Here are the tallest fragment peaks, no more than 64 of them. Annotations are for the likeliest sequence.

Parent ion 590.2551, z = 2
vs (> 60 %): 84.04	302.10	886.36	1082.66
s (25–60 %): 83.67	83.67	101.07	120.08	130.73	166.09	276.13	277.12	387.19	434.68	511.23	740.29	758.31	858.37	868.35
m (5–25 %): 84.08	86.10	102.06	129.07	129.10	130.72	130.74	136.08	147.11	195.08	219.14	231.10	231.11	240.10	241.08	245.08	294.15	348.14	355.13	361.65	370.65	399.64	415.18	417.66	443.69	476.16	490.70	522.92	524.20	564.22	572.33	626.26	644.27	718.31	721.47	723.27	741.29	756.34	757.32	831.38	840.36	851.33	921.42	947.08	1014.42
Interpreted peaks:
166.09 y1 +F
294.15 y2 +Q
921.42 y7
644.27 b5
758.31 b6 +N
886.36 b7 +Q
443.69 b7 2+
1014.42 b8 +Q
276.13 y2-H2O
277.12 y2-NH3
241.08 b2-H2O
355.13 b3-H2O
511.23 b4-H2O
626.26 b5-H2O
740.29 b6-H2O
741.29 b6-NH3
370.65 b6-H2O 2+
868.35 b7-H2O
434.68 b7-H2O 2+
102.06 a1
231.10 a2
858.37 a7
84.04 E-H2O immonium
101.07 Q immonium
120.08 F immonium
Likeliest peptide: EENRDNQQF, probability 99%
PTMs: none; Formula: C47H70N16O20; Calculated mass: 1178.4952 Da; Precursor mass error: +0.4 ppm; Explained intensity: 51%; Bond coverage: 5 of 8; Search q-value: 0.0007; Observed mass: 1178.496 Da; Residues the ladder does not order: N3-D5

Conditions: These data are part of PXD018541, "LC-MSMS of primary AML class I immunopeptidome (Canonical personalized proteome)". Source organism: Homo sapiens. The sample: material: xenograft tumor from NSG mouse; clinical group: acute myeloid leukemia; extract: MHC class I peptides. Digestion enzyme: none used. Data were collected on Q Exactive HF.